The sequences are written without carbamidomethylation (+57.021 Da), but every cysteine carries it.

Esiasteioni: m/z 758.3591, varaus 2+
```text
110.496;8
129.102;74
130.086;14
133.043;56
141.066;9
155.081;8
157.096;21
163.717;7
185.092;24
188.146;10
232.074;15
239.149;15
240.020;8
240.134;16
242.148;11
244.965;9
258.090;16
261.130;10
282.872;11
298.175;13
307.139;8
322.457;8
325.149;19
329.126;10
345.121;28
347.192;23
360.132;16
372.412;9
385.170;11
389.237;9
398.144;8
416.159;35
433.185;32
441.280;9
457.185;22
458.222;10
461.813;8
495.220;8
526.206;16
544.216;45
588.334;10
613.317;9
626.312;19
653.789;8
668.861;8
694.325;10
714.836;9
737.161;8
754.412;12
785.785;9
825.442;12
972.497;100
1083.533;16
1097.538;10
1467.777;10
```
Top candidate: SPCAQPTGELQKAE, firm
PTMs: only the fixed ones | Chemical formula: C62H102N18O24S | Error: +0.1 ppm | Bonds covered: 7 of 13 | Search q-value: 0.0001 | Protein: N-alpha-acetyltransferase 50 (NAA50, A0A671W5F2) | Protein's organism: Sparus aurata | Neutral mass: 1514.704 Da
Fragment matches:
133.043 immonium C(cam)
157.096 a2
185.092 b2
329.126 internal PCA
345.121 b3
347.192 y3
360.132 internal CAQ
385.170 internal PTGE
398.144 b4-H2O
416.159 b4
441.280 internal LQKA
457.185 internal PCAQ
458.222 y4-NH3
526.206 b5-H2O
544.216 b5
588.334 y5
626.312 internal PTGELQ
714.836 y13++
972.497 y9
1083.533 y10-NH3

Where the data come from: organism=Sparus aurata. The sample: material: skin mucus; treatment: hypoxia. Digestion was done with trypsin. Data were collected on Q Exactive.